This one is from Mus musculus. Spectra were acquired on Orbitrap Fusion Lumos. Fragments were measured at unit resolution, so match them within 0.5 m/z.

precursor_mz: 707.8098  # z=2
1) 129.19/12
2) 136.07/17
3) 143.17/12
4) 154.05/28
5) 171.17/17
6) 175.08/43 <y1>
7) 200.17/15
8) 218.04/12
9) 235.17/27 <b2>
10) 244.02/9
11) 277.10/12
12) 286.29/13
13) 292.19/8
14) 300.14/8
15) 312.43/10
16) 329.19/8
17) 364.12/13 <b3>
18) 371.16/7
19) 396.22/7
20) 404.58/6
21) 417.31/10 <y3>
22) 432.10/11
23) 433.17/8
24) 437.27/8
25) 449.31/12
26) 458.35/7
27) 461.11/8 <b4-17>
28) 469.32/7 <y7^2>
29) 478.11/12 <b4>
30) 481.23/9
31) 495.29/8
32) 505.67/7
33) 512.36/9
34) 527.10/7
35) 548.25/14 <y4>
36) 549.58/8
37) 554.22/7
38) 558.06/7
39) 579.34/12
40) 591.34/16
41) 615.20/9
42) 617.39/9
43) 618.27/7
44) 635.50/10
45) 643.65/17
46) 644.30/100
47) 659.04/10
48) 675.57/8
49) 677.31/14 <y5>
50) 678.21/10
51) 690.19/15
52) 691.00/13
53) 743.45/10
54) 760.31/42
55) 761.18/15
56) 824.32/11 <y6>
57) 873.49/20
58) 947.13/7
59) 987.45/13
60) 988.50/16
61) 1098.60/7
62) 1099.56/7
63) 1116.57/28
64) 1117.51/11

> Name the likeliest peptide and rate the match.
SM[+15.9949]ENIM[+15.9949]EMNKR
Match confidence: 0.99

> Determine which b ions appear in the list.
b2, b3 and b4.

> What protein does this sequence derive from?
Disks large homolog 1 (Dlg1, Q811D0), residues 835 to 845.

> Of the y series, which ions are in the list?
y1, y3, y4, y5, y6 and y7.

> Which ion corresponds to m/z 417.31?
That peak, m/z 417.31, is y3: the last 3 residues (NKR), charge 1+.